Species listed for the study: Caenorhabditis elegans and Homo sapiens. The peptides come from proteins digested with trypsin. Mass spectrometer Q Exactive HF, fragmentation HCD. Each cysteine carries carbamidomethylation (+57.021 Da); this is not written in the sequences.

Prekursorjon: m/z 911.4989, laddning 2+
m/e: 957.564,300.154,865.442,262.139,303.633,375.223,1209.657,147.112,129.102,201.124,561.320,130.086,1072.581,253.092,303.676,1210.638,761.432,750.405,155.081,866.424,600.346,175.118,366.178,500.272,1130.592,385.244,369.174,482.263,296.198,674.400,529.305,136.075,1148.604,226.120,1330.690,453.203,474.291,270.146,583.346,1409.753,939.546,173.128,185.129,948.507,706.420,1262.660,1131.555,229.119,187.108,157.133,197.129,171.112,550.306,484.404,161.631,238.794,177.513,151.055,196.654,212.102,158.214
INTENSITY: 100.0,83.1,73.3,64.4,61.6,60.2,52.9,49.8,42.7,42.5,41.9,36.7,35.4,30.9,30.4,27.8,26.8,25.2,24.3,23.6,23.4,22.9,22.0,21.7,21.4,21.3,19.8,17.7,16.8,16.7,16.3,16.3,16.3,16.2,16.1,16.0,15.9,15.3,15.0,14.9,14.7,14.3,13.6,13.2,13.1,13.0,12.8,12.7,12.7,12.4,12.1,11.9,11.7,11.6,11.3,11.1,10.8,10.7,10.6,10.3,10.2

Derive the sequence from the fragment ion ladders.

Precursor neutral mass is 1820.983 Da (m/z 911.4989, charge state 2+).

Series: y; read from: C-terminus; start: water plus a proton (19.018):
y1 147.112: +128.094 = K
y2 262.139: +115.027 = D
y3 375.223: +113.084 = L/I
y4 474.291: +99.068 = V
y5 561.320: +87.029 = S
y6 674.400: +113.080 = L/I
y7 761.432: +87.032 = S
y9 957.564: +196.132 = maybe P + V; order not shown
y10 1072.581: +115.017 = D
y11 1209.657: +137.076 = H
y13 1409.753: +200.096 = maybe A + E; order not shown
Remaining mass between the last y ion and MH+: 412.24 = an unassigned stretch

b ladder as read from the N-terminus, with a proton (1.007) as the base:
b2 185.129: +184.122 = maybe A + L/I; order not shown
b3 300.154: +115.025 = D
b5 500.272: +200.118 = maybe L/I + S, or T + V; order not shown
b7 750.405: +250.133 = maybe H + L/I; order not shown
b8 865.442: +115.037 = D
b(n) 1148.604: +283.162 = an unassigned stretch

From b 300.154, y 1409.753 and the neutral mass: 113.09 = L/I
From b 500.272, y 1409.753 and the neutral mass: 87.03 = S
From b 500.272, y 1209.657 and the neutral mass: 113.07 = L/I

These steps get as far as [gap 184.122]DLSLHD[gap 196.132]SLSVLDK, leaving the gaps open. L is written for L/I.

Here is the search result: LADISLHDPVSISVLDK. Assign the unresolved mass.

184.122: LA, 184.121 by calculation
196.132: PV, 196.121 by calculation
Calculated mass 1820.988 Da; observed 1820.983 Da.

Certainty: high
Annotation: y1-H2O (129.102); y1-NH3 (130.086); y1 (147.112); a2 (157.133); internal IS-CO (173.128); b2 (185.129); internal VS (187.108); internal PV (197.129); internal IS (201.124); internal DI (229.119); internal HD (253.092); y2 (262.139); b3 (300.154); internal LHD (366.178); y3 (375.223); y4 (474.291); b5-H2O (482.263); b5 (500.272); y5 (561.320); internal PVSISV (583.346); y6 (674.400); b7 (750.405); y7 (761.432); b8 (865.442); y9-H2O (939.546); y9 (957.564); y10 (1072.581); b11-H2O (1130.592); b11 (1148.604); y11 (1209.657); b13-H2O (1330.690); y13 (1409.753)